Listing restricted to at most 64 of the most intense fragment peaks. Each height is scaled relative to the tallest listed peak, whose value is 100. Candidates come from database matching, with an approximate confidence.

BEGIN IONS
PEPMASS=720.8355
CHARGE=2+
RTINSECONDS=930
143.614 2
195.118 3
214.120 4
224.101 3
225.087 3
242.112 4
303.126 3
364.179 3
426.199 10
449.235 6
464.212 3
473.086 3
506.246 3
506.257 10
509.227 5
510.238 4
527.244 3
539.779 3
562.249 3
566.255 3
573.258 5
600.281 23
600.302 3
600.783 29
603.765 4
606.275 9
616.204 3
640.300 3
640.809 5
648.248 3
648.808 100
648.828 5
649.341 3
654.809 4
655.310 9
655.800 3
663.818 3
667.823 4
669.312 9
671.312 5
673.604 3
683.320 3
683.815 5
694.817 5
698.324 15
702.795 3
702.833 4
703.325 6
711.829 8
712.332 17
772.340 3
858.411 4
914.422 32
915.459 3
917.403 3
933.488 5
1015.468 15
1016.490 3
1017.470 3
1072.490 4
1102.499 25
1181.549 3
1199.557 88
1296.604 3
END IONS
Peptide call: [Carbamidomethyl]-SPPSTGSTYGSSQK
Posterior probability: 0.85
Could also be: none close
Elemental formula: C59H93N17O25; Monoisotopic mass: 1439.6529 Da; Error: +2.5 ppm; Explained intensity: 68%; Backbone bonds with an ion: 8 of 13; Protein match: Thyroid hormone receptor-associated protein 3 (THRAP3, Q9Y2W1); Order taken from the database: G6-T8, S11-K14
Peak identities: y4 449.235, y5 506.257, y6 669.312, y9 914.422, y10 1015.468, y11 1102.499, y12 1199.557, y12++ 600.281, y13 1296.604, y13++ 648.808, b2 242.112, b4 426.199, b5 527.244, b8 772.340, y12-H2O 1181.549, y13-NH3++ 640.300, b2-H2O 224.101, b6-H2O 566.255, b9-H2O 917.403, a2 214.120, p-H2O++ 711.829, y12++ 13C 600.783

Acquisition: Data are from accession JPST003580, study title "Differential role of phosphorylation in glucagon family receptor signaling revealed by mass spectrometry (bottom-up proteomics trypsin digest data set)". Sample: Homo sapiens. The sample: strain: FreeStyle 293-F; material: cells; treatment: vehicle (DMSO); time: 10 min. Digest: trypsin.